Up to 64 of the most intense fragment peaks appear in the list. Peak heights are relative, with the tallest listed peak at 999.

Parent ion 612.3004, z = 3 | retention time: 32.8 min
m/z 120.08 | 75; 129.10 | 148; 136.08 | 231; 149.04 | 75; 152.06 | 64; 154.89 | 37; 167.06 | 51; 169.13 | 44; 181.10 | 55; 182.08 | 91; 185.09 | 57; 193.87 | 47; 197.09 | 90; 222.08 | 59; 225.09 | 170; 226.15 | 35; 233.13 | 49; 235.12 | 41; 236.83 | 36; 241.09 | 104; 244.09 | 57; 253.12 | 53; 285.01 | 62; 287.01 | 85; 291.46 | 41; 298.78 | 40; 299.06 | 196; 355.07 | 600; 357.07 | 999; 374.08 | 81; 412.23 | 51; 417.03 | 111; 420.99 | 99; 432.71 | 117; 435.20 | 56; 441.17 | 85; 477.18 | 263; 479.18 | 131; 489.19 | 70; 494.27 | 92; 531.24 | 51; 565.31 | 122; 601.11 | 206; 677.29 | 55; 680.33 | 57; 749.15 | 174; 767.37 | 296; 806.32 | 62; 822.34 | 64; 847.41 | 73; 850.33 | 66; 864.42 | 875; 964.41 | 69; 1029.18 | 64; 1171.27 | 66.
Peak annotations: 494.27 (y4), 565.31 (y5), 680.33 (y6), 767.37 (y7), 864.42 (y8), 432.71 (y8^2+), 244.09 (b2), 235.12 (b4^2+), 136.08 (immonium Y)
Peptide candidates: {"QDPKM[Oxidation]NGALPSDAVGYR": "90%"}
Calculated monoisotopic mass: 1833.8679 Da
Cleavages seen: 7 of 16
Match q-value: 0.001
Residues whose order the peaks leave open: Q1-D2, P3-K4, M5-L9, V14-R17

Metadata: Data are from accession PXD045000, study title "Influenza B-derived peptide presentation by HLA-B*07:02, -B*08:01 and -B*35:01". Derived from Homo sapiens. Enzyme field: none; sample not digested. Analysis was carried out on Q Exactive.